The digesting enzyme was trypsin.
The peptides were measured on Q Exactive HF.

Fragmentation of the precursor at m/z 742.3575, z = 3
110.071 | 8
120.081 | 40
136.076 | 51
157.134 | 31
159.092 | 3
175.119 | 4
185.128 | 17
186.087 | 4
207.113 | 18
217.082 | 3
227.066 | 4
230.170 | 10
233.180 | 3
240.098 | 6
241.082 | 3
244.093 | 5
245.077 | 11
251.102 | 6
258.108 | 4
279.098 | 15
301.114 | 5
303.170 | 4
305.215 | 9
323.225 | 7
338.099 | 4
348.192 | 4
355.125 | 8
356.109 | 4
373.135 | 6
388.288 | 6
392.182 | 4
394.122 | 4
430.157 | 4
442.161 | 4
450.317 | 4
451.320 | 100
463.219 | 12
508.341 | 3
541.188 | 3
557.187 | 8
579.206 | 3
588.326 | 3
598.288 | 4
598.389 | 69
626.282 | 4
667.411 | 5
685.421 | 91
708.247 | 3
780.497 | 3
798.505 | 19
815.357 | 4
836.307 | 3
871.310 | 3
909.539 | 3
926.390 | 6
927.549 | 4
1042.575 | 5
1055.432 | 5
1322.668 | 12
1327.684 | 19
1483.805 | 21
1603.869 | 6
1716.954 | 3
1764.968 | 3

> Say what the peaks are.
* 451.320 = y1
* 598.389 = y2
* 685.421 = y3
* 798.505 = y4
* 927.549 = y5
* 1042.575 = y6
* 185.128 = b2
* 348.192 = b3
* 463.219 = b4
* 626.282 = b5
* 926.390 = b8
* 1055.432 = b9
* 667.411 = y3-H2O
* 780.497 = y4-H2O
* 909.539 = y5-H2O
* 157.134 = a2
* 598.288 = a5
* 186.087 = internal GQ
* 217.082 = internal DE-CO
* 227.066 = internal DE-H2O
* 240.098 = internal QE-H2O
* 244.093 = internal QD
* 245.077 = internal DE
* 251.102 = internal YD-CO
* 258.108 = internal QE
* 279.098 = internal YD
* 301.114 = internal DGQ
* 355.125 = internal EQD-H2O
* 373.135 = internal EQD
* 392.182 = internal LYD
* 394.122 = internal DYD
* 430.157 = internal DGQE
* 442.161 = internal YDY
* 557.187 = internal YDYD
* 120.081 = F immonium
* 136.076 = Y immonium
* 305.215 = cleaved tag

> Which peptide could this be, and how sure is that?
1. ALYDYDGQEQDELSFK[TMTpro] (99%)

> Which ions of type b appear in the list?
b2, b3, b4, b5, b8 and b9.

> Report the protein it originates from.
Protein kinase C and casein kinase substrate in neurons protein 1 (Pacsin1, Q9Z0W5), residues 389 to 404.